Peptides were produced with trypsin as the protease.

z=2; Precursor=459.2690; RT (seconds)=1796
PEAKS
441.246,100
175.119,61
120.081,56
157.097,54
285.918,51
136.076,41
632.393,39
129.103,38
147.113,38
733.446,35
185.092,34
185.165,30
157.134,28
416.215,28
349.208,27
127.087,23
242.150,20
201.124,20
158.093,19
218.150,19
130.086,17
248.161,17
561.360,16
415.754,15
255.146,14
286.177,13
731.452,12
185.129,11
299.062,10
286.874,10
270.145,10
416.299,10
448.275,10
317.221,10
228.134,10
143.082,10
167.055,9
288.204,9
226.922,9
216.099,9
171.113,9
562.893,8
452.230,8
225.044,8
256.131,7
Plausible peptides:
1) SPTALVTTK | near certain
Modifications: none
Mass error: +0.5 ppm
Backbone bonds with an ion: 8 of 8
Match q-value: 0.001
Species: Salpingoeca rosetta
Measured neutral mass: 916.523 Da
Order taken from the database: none
Annotation: y1 147.11, y2 248.16, y3 349.21, y4 448.28, y5 561.36, y6 632.39, y7 733.45, y8²⁺ 415.75, b2 185.09, y1-H2O 129.10, y1-NH3 130.09, a2 157.10, internal PTA 270.15, internal TAL 286.18